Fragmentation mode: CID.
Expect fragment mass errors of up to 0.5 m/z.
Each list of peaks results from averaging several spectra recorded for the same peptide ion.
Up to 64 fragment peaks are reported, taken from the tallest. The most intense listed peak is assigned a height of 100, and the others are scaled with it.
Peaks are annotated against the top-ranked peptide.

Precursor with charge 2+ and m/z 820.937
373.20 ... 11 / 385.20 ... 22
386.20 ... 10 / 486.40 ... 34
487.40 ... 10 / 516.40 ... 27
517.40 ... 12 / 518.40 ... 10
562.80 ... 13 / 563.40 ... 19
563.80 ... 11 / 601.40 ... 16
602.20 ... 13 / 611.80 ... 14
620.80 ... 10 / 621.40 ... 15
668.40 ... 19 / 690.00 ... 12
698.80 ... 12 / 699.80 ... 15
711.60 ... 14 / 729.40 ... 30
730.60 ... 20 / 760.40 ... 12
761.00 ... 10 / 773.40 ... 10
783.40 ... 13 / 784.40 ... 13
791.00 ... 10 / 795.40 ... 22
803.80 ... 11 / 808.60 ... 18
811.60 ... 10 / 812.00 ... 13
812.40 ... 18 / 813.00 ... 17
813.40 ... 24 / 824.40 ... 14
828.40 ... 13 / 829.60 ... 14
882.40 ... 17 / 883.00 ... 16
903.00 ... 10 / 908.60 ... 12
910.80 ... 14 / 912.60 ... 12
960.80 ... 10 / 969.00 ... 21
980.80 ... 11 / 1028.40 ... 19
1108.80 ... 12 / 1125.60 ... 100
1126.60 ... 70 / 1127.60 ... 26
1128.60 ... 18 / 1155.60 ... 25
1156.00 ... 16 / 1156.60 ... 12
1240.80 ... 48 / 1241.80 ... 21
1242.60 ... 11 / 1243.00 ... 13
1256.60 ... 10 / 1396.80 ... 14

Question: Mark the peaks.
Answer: 385.20 (y3); 486.40 (y4); 601.40 (y5); 729.40 (y6); 828.40 (y7); 1028.40 (y9); 1125.60 (y10); 563.40 (y10^2); 1240.80 (y11); 620.80 (y11^2); 1396.80 (y13); 516.40 (b5); 813.40 (b8); 912.60 (b9); 1155.60 (b11); 1256.60 (b12); 795.40 (b8-H2O); 373.20 (a4); 812.00 (precursor-H2O^2); 487.40 (y4 iso1); 517.40 (b5 iso1); 1126.60 (y10 iso1); 1241.80 (y11 iso1)

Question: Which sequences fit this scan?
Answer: MLGVDPSLVQDTPLR, almost certain

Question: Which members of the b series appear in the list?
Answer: b5, b8, b9, b11 and b12.

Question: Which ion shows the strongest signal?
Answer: What appears at m/z 1125.60 is y10, namely the last 10 residues (PSLVQDTPLR), charge 1+.